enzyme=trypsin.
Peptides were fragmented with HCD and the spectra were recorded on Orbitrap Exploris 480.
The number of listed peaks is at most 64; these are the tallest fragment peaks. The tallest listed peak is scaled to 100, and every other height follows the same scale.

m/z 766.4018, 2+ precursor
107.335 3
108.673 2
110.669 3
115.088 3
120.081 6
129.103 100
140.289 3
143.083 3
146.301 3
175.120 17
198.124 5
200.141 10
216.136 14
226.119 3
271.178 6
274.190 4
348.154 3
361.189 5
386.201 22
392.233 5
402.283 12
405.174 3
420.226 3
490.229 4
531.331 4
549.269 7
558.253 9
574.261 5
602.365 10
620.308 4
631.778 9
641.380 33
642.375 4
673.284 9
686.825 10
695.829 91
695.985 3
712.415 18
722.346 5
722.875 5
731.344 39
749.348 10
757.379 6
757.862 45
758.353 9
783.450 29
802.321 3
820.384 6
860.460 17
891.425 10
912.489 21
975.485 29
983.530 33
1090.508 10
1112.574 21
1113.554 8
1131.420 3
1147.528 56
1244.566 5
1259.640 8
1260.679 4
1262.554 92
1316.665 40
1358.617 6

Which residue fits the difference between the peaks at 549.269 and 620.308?
With a residue mass of 71.037, alanine (A) matches the gap of 71.039.

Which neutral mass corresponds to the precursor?
The m/z less the proton mass (1.00728), all multiplied by 2, is 1530.789 Da.

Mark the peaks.
120.081 Imm-F | 175.120 y1 | 198.124 b2-H2O | 216.136 b2 | 271.178 y2-NH3 | 392.233 y8²⁺ | 420.226 b4 | 549.269 b5 | 620.308 b6 | 641.380 y6 | 712.415 y7 | 722.875 y14²⁺ | 731.344 b7-H2O | 749.348 b7 | 783.450 y8 | 820.384 b8 | 891.425 b9 | 912.489 y9 | 983.530 y10 | 1112.574 y11 | 1259.640 y12 | 1316.665 y13

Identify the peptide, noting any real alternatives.
SKGFEAEAAPQGALR
Match probability: 99%